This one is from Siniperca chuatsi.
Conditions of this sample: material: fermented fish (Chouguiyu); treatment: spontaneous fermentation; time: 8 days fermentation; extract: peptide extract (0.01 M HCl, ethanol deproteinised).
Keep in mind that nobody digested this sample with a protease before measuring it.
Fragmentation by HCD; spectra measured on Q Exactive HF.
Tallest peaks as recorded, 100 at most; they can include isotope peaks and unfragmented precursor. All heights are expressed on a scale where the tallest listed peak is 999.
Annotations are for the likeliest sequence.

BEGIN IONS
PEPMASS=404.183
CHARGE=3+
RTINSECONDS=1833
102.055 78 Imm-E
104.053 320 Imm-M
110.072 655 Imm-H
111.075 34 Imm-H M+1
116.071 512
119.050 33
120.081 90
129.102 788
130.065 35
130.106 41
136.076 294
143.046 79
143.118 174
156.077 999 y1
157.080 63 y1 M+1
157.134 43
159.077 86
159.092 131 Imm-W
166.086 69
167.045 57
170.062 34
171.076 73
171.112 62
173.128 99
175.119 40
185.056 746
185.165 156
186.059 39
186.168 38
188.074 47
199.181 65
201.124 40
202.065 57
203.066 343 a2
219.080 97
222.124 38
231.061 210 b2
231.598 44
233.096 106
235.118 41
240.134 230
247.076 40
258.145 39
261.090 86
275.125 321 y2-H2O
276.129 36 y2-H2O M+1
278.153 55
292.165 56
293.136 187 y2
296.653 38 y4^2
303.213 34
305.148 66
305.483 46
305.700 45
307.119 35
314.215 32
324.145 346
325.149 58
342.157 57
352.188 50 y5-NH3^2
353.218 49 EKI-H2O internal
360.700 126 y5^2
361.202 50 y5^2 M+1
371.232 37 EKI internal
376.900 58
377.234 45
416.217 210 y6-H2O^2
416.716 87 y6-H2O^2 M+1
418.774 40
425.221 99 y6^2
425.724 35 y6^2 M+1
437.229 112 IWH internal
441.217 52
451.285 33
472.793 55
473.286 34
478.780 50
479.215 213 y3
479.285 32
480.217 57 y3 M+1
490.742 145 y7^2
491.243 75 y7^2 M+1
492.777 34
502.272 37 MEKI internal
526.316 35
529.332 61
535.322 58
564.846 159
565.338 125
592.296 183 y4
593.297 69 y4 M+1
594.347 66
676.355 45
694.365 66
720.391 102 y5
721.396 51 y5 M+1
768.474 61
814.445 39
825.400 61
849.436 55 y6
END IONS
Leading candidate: DDMEKIWHH, very strong, 99%
Mods: none; Intensity explained: 44%; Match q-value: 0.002